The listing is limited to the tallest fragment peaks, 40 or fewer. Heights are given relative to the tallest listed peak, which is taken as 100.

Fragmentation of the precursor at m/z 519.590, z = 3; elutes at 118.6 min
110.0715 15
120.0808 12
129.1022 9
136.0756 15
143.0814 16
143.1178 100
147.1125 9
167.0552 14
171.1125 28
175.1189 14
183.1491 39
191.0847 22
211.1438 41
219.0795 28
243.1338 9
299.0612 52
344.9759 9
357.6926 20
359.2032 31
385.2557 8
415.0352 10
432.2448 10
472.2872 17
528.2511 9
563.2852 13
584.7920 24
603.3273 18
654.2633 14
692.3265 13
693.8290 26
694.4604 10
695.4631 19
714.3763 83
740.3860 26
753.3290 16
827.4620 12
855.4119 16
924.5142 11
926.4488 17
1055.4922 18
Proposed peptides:
- AVSMLEADHMLPSR (99%)
Monoisotopic mass: 1555.7487 Da; Intensity explained: 57%; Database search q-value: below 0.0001; From protein: Plakophilin-2 (PKP2, Q99959); Residues: 356-369; Taxon: Homo sapiens
Ions assigned:
110.0715	H immonium
143.1178	a2
171.1125	b2
175.1189	y1
183.1491	int LP-CO
191.0847	int SM-CO
211.1438	int LP
219.0795	int SM
243.1338	int LE
359.2032	y3
472.2872	y4
528.2511	y9 2+
584.7920	y10 2+
603.3273	y5
693.8290	y12 2+
740.3860	y6
855.4119	y7
926.4488	y8
1055.4922	y9

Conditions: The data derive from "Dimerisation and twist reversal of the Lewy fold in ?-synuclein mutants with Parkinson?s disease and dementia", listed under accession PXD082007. The origin of the sample is Homo sapiens. Sample conditions: material: brain; extract: sarkosyl-insoluble fraction; clinical group: Parkinson's disease; method: label-free LC-MS/MS, Q Exactive Plus. Cleaved with trypsin. Precursor fragmentation: HCD.